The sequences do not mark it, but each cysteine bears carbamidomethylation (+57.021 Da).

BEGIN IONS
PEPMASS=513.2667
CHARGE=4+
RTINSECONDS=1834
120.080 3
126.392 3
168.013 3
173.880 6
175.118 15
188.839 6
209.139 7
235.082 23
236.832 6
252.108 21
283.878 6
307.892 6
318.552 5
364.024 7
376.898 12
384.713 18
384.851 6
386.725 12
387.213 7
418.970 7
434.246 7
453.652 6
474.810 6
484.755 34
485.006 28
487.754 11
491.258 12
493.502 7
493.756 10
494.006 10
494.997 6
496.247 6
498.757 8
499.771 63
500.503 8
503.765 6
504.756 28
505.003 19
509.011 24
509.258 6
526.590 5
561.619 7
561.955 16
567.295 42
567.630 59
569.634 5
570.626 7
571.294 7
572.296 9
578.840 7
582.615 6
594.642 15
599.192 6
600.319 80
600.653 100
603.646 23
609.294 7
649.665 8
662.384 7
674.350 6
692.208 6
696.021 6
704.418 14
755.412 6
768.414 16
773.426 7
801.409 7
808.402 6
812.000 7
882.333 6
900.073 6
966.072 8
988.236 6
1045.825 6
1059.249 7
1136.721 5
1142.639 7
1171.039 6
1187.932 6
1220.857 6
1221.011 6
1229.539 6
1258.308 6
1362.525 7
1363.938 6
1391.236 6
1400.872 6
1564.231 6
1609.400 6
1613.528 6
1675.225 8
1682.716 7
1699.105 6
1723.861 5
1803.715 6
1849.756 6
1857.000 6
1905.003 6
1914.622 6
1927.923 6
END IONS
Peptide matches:
#1 NHVFRFNHPEQARLER, 0.90
Precursor error: -1.4 ppm
Share of listed intensity explained: 46%
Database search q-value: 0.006
Precursor neutral mass: 2049.038 Da
Fragment assignments: 120.080: F immonium; 175.118: y1; 235.082: b2-NH3; 252.108: b2; 386.725: y6++; 484.755: y15++++; 485.006: y15++++ 13C; 491.258: y8-NH3++; 499.771: y8++; 509.011: prec-NH3++++; 509.258: prec-NH3++++ 13C; 567.295: y13+++; 567.630: y13+++ 13C; 600.319: y14+++; 600.653: y14+++ 13C; 755.412: y6-NH3; 801.409: b6; 808.402: b13-H2O++

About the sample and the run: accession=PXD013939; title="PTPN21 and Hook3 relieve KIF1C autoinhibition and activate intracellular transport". The analysed material came from Homo sapiens. Sample conditions: material: purified recombinant KIF1C-GFP; treatment: none (KIF1C alone); salt: 150 mM NaCl. Proteolytic enzyme: trypsin. Analysis was carried out on Orbitrap Fusion.